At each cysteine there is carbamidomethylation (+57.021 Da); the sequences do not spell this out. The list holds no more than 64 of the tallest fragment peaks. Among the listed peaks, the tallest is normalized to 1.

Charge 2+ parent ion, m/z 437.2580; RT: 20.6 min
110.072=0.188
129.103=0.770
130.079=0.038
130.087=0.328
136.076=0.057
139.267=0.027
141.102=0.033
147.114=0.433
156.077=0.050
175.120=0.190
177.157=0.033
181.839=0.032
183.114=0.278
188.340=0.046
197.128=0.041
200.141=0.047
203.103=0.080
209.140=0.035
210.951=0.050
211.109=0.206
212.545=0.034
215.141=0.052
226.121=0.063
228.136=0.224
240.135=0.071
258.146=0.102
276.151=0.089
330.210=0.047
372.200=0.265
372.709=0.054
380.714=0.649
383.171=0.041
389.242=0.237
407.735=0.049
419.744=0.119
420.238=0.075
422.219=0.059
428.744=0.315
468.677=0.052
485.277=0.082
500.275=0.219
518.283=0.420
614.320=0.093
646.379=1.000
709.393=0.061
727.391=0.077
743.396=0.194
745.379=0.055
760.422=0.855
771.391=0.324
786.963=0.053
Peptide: LNKELEK, probability 0.80; else INKELEK, probability 0.15
I/L variants: identical fragment masses.
Labelled peaks, assuming the first:
110.072=0.188 = unassigned
129.103=0.770 = y1-H2O
130.079=0.038 = unassigned
130.087=0.328 = y1-NH3
136.076=0.057 = unassigned
139.267=0.027 = unassigned
141.102=0.033 = unassigned
147.114=0.433 = y1
156.077=0.050 = unassigned
175.120=0.190 = unassigned
177.157=0.033 = unassigned
181.839=0.032 = unassigned
183.114=0.278 = unassigned
188.340=0.046 = unassigned
197.128=0.041 = unassigned
200.141=0.047 = a2
203.103=0.080 = unassigned
209.140=0.035 = unassigned
210.951=0.050 = unassigned
211.109=0.206 = b2-NH3
212.545=0.034 = unassigned
215.141=0.052 = unassigned
226.121=0.063 = unassigned
228.136=0.224 = b2
240.135=0.071 = unassigned
258.146=0.102 = y2-H2O
276.151=0.089 = y2
330.210=0.047 = unassigned
372.200=0.265 = y6-NH3++
372.709=0.054 = unassigned
380.714=0.649 = y6++
383.171=0.041 = unassigned
389.242=0.237 = y3
407.735=0.049 = unassigned
419.744=0.119 = unassigned
420.238=0.075 = unassigned
422.219=0.059 = unassigned
428.744=0.315 = precursor-NH3++
468.677=0.052 = unassigned
485.277=0.082 = b4
500.275=0.219 = y4-H2O
518.283=0.420 = y4
614.320=0.093 = unassigned
646.379=1.000 = y5
709.393=0.061 = b6-H2O
727.391=0.077 = b6
743.396=0.194 = y6-NH3
745.379=0.055 = unassigned
760.422=0.855 = y6
771.391=0.324 = unassigned
786.963=0.053 = unassigned

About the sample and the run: Material from Homo sapiens was analysed. The digesting enzyme was trypsin. The data were collected using HCD fragmentation.